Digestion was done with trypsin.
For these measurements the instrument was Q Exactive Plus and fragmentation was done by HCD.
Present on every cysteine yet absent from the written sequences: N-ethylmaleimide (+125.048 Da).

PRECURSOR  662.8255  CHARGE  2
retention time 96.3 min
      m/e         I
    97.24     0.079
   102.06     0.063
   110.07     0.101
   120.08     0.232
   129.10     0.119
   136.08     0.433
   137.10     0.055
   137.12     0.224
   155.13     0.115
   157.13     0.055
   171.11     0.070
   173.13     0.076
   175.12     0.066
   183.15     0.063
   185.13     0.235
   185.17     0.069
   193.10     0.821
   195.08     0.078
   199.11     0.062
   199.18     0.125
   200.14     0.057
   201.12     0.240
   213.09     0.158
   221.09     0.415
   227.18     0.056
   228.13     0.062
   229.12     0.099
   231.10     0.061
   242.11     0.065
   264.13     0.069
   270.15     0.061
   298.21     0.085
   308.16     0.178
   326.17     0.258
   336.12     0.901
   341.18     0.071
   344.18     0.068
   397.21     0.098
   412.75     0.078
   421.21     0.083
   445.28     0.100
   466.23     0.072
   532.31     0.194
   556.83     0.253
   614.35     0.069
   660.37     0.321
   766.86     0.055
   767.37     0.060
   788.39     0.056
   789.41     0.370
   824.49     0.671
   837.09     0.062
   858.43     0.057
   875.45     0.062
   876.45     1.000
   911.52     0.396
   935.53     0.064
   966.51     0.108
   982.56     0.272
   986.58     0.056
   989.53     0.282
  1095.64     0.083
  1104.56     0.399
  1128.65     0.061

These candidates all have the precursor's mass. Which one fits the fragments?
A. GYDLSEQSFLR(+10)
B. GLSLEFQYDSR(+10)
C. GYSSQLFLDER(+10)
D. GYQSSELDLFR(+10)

A; GYDLSEQSFLR(+10). Matched ions (b and y): 11 for A, 2 for B, 3 for C and 4 for D.

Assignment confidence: 0.99
Ion assignments: imm E 102.06 | imm F 120.08 | imm Y 136.08 | LS-28 internal 173.13 | y1 185.13 | a2 193.10 | LS internal 201.12 | b2 221.09 | DL internal 229.12 | y2 298.21 | b3 336.12 | y3 445.28 | y4 532.31 | y5 660.37 | y6 789.41 | y7-18 858.43 | y7 876.45 | y8 989.53 | y9 1104.56